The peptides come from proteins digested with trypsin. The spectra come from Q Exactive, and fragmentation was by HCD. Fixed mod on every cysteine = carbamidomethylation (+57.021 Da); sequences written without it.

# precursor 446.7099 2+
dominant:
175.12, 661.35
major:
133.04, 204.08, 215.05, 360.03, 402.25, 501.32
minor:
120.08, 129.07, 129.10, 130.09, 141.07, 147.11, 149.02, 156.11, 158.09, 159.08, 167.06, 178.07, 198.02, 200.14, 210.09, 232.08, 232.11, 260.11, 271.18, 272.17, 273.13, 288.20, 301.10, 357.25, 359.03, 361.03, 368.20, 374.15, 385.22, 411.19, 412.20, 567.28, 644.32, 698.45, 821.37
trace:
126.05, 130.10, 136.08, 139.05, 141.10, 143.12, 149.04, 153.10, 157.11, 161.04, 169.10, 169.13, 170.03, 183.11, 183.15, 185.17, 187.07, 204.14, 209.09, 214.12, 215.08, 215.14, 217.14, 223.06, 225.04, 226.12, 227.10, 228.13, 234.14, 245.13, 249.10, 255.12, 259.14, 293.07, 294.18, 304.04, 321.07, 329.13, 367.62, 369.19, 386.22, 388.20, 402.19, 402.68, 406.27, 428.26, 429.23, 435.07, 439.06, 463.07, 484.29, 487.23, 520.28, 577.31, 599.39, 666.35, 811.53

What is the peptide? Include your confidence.
ACCVNLR [0.99]

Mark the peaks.
661.35 y5, 175.12 y1, 501.32 y4, 402.25 y3, 133.04 immonium C(cam), 204.08 a2, 158.09 y1-NH3, 232.08 b2, 232.11 int(CV-CO), 288.20 y2, 271.18 y2-NH3, 374.15 int(CVN), 385.22 y3-NH3, 644.32 y5-NH3, 260.11 int(CV), 411.19 y6^2+, 821.37 y6, 200.14 int(NL-CO), 321.07 int(CC), 157.11 y1-H2O, 228.13 int(NL), 214.12 int(VN), 487.23 int(CVNL), 293.07 int(CC-CO), 484.29 y4-NH3

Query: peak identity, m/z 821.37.
The peak at m/z 821.37 belongs to y6, i.e. the last 6 residues (CCVNLR), charge 1+.

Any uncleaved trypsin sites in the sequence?
Count: 0.

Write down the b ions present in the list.
b2.

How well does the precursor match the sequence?
The theoretical value, m/z 446.7100, yields a relative error of -0.3 ppm.